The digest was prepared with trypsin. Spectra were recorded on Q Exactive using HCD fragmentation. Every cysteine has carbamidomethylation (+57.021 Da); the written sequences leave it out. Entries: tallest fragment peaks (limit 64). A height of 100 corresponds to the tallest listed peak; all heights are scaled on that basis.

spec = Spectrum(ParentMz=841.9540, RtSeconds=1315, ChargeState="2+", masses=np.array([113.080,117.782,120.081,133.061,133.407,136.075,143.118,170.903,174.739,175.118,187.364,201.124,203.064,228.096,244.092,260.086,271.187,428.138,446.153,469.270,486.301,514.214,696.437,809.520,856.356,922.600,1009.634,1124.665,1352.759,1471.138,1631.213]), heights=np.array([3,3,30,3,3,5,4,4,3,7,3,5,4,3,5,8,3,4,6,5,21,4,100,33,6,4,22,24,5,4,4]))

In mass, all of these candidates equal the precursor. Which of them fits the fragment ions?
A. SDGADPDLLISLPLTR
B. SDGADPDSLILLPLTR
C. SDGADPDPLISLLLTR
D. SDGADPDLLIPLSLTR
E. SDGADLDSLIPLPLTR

E: SDGADLDSLIPLPLTR. Number of matched b and y ions: 6 for A, 6 for B, 5 for C, 5 for D and 11 for E.

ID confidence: very high, 99%
Annotated peaks: 175.118 (y1) | 486.301 (y4) | 696.437 (y6) | 809.520 (y7) | 922.600 (y8) | 1009.634 (y9) | 1124.665 (y10) | 1352.759 (y12) | 203.064 (b2) | 260.086 (b3) | 446.153 (b5) | 469.270 (y4-17) | 428.138 (b5-18) | 856.356 (b9-18) | 201.124 (int. SL) | 244.092 (int. DGA)